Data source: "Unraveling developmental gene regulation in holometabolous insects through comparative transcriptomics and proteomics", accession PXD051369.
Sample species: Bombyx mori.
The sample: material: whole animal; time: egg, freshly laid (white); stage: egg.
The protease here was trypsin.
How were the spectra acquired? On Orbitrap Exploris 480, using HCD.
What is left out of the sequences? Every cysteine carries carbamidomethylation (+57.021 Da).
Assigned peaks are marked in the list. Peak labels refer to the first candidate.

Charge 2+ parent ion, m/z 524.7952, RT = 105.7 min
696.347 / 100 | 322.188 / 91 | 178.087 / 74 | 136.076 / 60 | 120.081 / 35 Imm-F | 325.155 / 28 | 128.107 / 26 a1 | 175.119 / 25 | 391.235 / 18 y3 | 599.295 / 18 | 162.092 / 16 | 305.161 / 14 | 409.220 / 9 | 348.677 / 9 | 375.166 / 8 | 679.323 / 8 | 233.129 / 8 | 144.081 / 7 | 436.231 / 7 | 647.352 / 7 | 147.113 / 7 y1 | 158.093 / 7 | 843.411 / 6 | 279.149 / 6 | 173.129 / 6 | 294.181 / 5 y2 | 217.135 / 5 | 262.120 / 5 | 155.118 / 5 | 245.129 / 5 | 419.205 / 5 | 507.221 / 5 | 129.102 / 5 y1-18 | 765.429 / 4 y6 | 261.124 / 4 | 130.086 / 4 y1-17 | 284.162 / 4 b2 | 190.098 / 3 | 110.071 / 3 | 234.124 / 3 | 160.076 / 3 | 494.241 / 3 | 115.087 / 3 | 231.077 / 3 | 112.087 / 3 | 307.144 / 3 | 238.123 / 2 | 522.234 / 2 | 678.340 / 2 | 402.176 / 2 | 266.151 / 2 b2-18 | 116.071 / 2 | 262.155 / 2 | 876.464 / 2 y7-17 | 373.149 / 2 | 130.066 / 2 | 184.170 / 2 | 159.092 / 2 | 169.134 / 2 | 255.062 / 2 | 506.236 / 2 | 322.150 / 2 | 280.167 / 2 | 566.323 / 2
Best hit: (+42.01)-LQFNIPFK - 40%
Precursor neutral mass: 1047.576 Da